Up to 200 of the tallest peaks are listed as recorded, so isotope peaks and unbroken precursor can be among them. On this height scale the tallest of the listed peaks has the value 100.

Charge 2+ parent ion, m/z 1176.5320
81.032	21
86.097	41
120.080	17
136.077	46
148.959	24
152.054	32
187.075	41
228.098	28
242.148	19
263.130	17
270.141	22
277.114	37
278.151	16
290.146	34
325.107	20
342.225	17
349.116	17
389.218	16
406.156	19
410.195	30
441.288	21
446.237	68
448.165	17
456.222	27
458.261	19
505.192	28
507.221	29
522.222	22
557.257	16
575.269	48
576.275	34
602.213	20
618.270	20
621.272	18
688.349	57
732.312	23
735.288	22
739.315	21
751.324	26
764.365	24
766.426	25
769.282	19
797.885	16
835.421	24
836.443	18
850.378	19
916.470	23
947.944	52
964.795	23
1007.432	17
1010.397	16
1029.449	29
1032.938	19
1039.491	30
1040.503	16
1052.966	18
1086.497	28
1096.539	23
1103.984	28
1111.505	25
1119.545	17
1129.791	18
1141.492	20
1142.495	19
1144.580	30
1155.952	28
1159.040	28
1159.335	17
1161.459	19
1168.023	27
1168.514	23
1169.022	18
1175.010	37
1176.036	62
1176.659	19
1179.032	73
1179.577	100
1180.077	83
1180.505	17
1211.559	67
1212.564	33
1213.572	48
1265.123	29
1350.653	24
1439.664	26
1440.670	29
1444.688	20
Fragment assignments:
y2	290.146
y3	389.218
y4	446.237
y5	575.269
y6	688.349
y7	835.421
y9	1096.539
y10	1211.559
y12	1439.664
b2	277.114
b3	406.156
b10	1141.492
y5-H2O	557.257
y18-H2O(2+)	1029.449
b7-H2O	732.312
b9-H2O	1010.397
parent-NH3(2+)	1168.023
immonium L/I	86.097
immonium F	120.080
immonium Y	136.077
y5 M+1	576.275
b10 M+1	1142.495
y10 M+1	1212.564
y10 M+2	1213.572
y12 M+1	1440.670
Peptide call: FEEGSSIYDIDFNFIEGVDR
Reliability: 99%
Formula: C106H150N24O37; Calculated monoisotopic mass: 2351.0594 Da; Mass error: -4.2 ppm; Share of listed intensity explained: 33%; Backbone bonds with an ion: 11 of 19; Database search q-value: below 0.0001; Protein: 4-hydroxyphenylpyruvate dioxygenase (hpd, Q88HC7); Position in protein: 131-150; Neutral mass: 2351.049 Da

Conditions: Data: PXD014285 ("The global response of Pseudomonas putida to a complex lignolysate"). The biological source of the sample is Pseudomonas putida KT2440. The sample: strain: KT2440; material: cell pellet; time: 10 hours. The protease used was trypsin. For these measurements the instrument was 6550 iFunnel Q-TOF LC/MS.